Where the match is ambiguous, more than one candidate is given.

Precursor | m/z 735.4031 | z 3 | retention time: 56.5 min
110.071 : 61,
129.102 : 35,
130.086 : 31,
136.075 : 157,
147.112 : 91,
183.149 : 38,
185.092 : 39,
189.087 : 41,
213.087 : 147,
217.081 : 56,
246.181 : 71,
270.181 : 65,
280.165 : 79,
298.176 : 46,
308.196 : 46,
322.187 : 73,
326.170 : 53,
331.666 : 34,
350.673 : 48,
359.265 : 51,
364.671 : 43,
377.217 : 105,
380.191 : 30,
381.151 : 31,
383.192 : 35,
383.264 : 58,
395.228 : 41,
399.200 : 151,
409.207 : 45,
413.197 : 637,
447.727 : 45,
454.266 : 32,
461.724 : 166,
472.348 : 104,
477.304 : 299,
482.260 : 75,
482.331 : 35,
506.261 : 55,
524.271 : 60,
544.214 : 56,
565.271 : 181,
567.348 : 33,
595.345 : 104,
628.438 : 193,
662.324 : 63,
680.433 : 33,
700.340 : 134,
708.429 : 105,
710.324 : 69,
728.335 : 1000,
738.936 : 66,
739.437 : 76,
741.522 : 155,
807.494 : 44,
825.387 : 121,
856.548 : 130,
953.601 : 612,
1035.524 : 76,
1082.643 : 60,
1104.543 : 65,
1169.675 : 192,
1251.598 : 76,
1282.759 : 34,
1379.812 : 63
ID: ALHGGEYPPLSEPDIGVLLVK
Match probability: 0.99
Alternative assignments: none in contention
Mods: none; Chemical formula: C102H162N24O30; Monoisotopic mass: 2203.1889 Da; Precursor error: -0.6 ppm; Share of listed intensity explained: 87%; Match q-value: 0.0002; Observed mass: 2203.187 Da
Ion assignments: y1+ (147.112) | y2+ (246.181) | y3+ (359.265) | y4+ (472.348) | y6+ (628.438) | y7+ (741.522) | y8+ (856.548) | y9+ (953.601) | y9++ (477.304) | y10+ (1082.643) | y11+ (1169.675) | y12+ (1282.759) | y13+ (1379.812) | y14++ (738.936) | b3+ (322.187) | b6+ (565.271) | b7+ (728.335) | b7++ (364.671) | b8+ (825.387) | b8++ (413.197) | b9++ (461.724) | b10+ (1035.524) | b12+ (1251.598) | y1-H2O+ (129.102) | y1-NH3+ (130.086) | b7-H2O+ (710.324) | b11-H2O+ (1104.543) | a7+ (700.340) | internal PD-CO (185.092) | internal SE-CO (189.087) | internal PD (213.087) | internal SE (217.081) | internal IGV (270.181) | internal PLS-H2O (280.165) | internal PLS (298.176) | internal PPL (308.196) | internal PDI (326.170) | internal HGGE (381.151) | internal PDIG (383.192) | internal IGVL (383.264) | internal PPLS (395.228) | internal PDIGV (482.260) | internal PPLSE (524.271) | internal PDIGVL (595.345) | immonium H (110.071) | immonium Y (136.075) | y14++ isotope (739.437)

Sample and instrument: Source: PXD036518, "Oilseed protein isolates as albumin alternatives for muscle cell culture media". Sample details: organism: Glycine max; material: soybean protein isolate; extract: alkaline extraction, acid precipitation, soluble at pH 7.2, ultrafiltration 3 kDa. Proteolysis: trypsin. The spectra come from Orbitrap Exploris 480, and fragmentation was by HCD.